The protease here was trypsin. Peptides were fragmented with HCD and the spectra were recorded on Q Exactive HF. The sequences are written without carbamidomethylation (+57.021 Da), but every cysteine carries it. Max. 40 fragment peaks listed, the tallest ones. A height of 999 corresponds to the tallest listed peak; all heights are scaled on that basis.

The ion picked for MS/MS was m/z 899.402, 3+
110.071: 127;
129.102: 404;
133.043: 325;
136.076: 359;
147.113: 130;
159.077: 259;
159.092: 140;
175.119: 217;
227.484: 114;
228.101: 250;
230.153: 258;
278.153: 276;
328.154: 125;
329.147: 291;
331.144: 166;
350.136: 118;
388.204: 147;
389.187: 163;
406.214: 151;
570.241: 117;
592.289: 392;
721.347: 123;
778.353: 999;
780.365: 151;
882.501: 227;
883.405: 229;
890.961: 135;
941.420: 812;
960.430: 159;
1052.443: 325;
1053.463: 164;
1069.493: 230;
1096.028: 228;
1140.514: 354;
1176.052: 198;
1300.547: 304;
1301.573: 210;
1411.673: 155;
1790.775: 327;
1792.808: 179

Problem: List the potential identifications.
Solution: {"ASSTCGLTKPETYCAQYGEWQMK": 0.99}

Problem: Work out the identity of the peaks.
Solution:
y1-H2O 129.102
immonium C(cam) 133.043
immonium Y 136.076
y1 147.113
b2 159.077
immonium W 159.092
b3-H2O 228.101
y2 278.153
b4-H2O 329.147
internal CGL 331.144
internal YGE 350.136
y3-H2O 388.204
y3-NH3 389.187
y3 406.214
y4 592.289
y5 721.347
b8 778.353
y7 941.420
y8-NH3 1052.443
y8 1069.493
y9 1140.514
y10 1300.547
y14 1790.775